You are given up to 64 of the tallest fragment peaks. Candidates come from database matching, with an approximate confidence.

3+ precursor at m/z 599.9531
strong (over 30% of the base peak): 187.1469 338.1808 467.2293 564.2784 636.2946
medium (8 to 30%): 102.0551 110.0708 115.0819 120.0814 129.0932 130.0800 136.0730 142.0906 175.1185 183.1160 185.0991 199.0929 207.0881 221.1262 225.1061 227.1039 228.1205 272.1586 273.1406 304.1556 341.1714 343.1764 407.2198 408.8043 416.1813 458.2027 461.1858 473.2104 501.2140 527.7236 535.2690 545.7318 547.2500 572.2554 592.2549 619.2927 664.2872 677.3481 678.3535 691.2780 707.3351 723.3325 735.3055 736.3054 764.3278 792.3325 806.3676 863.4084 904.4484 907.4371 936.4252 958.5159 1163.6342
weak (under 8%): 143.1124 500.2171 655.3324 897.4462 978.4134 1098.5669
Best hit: TFDHYAGVTEIPEYR (confidence 99%)
Modified residues: none
Chemical formula: C82H116N20O26
Theoretical neutral mass: 1796.8370 Da
Explained intensity: 40%
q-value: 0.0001
From protein: Hypothetical membrane protein (Cgl0187, Q8NTW5)
Location: 1054-1068
Protein's organism: Corynebacterium glutamicum
Neutral mass: 1796.837 Da
Order taken from the database: T1-H4, Y5-A6, T9-I11
Peak annotations: 564.2784 = y4; 338.1808 = y2; 467.2293 = y3; 501.2140 = b4; 792.3325 = b7; 175.1185 = y1; 547.2500 = y4-NH3; 102.0551 = E immonium; 473.2104 = a4; 110.0708 = H immonium; 221.1262 = a2; 136.0730 = Y immonium; 907.4371 = y7; 120.0814 = F immonium; 735.3055 = b6

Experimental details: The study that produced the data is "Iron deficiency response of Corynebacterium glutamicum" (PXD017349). Source organism: Corynebacterium glutamicum ATCC 13032. Sample conditions: strain: ATCC 13032; genotype: wild type; material: cells; medium: glucose minimal medium; time: late exponential phase; treatment: regular iron; dose: 36 µM iron. Digestion enzyme: trypsin. Recorded on TripleTOF 6600.